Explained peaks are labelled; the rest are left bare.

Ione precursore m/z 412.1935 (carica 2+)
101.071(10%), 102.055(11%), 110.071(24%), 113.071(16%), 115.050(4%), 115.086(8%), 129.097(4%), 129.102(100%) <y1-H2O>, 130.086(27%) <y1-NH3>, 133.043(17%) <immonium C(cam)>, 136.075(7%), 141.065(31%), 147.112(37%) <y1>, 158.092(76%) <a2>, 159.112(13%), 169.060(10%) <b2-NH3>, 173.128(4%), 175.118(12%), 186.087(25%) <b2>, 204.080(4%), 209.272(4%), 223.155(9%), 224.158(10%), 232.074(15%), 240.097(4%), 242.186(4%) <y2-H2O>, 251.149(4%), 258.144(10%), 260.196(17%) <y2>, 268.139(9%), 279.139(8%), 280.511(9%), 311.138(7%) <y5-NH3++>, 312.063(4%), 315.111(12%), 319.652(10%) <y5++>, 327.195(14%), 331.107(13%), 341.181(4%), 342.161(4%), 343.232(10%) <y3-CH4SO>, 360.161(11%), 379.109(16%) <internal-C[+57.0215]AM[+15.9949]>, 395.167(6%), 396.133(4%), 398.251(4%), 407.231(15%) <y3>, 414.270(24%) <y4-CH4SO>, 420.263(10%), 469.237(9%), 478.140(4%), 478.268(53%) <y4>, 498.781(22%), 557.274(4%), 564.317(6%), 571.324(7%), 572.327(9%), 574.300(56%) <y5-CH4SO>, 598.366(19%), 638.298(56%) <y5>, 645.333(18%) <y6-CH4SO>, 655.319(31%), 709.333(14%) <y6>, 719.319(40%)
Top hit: NAC[+57.0215]AM[+15.9949]LK
Conf.: 99%
Runners-up: none
Formula: C32H58N10O11S2
Theoretical neutral mass: 822.3728 Da
Mass error: -0.4 ppm
Backbone bonds with an ion: 6 of 6
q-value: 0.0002
Observed mass: 822.372 Da
Order not shown by the fragments: none

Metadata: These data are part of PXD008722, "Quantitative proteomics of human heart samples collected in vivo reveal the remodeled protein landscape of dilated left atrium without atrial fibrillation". The specimen is from Homo sapiens. The sample: material: right atrium biopsy; clinical group: mitral valve regurgitation; fraction: 12. Digestion was done with trypsin. Mass spectrometer: Q Exactive. Fragmentation method: HCD.